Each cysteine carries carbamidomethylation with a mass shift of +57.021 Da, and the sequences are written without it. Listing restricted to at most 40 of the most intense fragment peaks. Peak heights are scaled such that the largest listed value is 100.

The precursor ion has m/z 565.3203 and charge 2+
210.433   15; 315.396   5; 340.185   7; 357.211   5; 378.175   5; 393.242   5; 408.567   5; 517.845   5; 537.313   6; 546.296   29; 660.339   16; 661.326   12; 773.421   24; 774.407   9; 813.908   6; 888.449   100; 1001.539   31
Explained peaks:
  340.185 b3-NH3
  357.211 b3
  546.296 y5
  660.339 y6
  773.421 y7
  888.449 y8
  1001.539 y9
Peptide call: KIDLNNASVR, almost certain
PTMs: none | Elemental formula: C47H84N16O16 | Mass error: +0.8 ppm | Explained intensity: 74% | Bonds covered: 5 of 9

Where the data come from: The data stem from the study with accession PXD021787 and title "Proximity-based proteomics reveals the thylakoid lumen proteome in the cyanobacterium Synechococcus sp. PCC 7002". Organisms in this study: Synechococcus sp. and Picosynechococcus sp. PCC 7002. APEX2 proximity labelling was used to map the thylakoid lumen proteome of the cyanobacterium Synechococcus sp. PCC 7002. Biotinylated proteins from cells expressing lumen-targeted PsbU-APEX2 were compared with those from cells expressing cytoplasmic GFP-APEX2 (two independent samples each) by label-free proteomics. Proteins were proteolysed with trypsin. MS/MS acquired on Q Exactive HF-X. Multiply charged fragments may be listed at their singly charged m/z, since the data were charge-deconvoluted.